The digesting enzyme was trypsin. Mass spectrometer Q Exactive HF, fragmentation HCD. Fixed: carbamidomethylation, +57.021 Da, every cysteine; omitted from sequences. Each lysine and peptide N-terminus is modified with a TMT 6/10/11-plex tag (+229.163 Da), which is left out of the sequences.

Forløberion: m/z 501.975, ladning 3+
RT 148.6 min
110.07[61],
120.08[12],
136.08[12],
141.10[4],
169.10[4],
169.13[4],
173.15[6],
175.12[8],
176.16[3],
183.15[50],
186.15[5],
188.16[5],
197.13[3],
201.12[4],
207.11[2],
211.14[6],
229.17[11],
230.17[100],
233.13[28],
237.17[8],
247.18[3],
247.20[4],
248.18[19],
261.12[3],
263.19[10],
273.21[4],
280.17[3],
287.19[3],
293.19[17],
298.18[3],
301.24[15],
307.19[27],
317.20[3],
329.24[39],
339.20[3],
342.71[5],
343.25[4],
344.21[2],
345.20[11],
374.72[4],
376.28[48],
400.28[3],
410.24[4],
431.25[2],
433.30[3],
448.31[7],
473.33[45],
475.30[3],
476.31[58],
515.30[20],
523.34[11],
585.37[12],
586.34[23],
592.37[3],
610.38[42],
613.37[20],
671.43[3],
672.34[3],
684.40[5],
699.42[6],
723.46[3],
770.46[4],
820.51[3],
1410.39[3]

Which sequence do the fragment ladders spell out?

Precursor: m/z 501.975; charge: 3+; neutral mass: 1502.903 Da.

Starting from water plus a proton (19.018), the y series reads from the C-terminus:
y1 376.28: +357.26 = K(+229.16)
y2 523.34: +147.06 = F
y3 610.38: +87.04 = S
y4 723.46: +113.08 = L/I
y5 820.51: +97.05 = P
What remains between the final y ion and the whole peptide (MH+)? 683.40 = a gap, not read here

The b ladder begins at 1.007 (a proton) and is read from the N-terminus:
b1 329.24: +328.23 = V with the terminal +229.16
b2 476.31: +147.07 = F
b3 613.37: +137.06 = H
b4 684.40: +71.03 = A

The matching peptide is VFHAPISFK; 1502.902 Da is its calculated mass. The masses do not tell L from I, so that choice is not read from the ladders.

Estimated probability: 99%
Peak labels: imm(H) (110.07), imm(F) (120.08), internal-AP-CO (141.10), internal-AP (169.10), internal-PI-CO (183.15), internal-IS (201.12), internal-PI (211.14), intact tag (230.17), internal-PIS-H2O (280.17), internal-PIS (298.18), a1 (301.24), b3(2+) (307.19), b1 (329.24), b4(2+) (342.71), y1 (376.28), a2 (448.31), b2 (476.31), y2 (523.34), a3 (585.37), y3-H2O (592.37), y3 (610.38), b3 (613.37), b4 (684.40), y4 (723.46), y5 (820.51)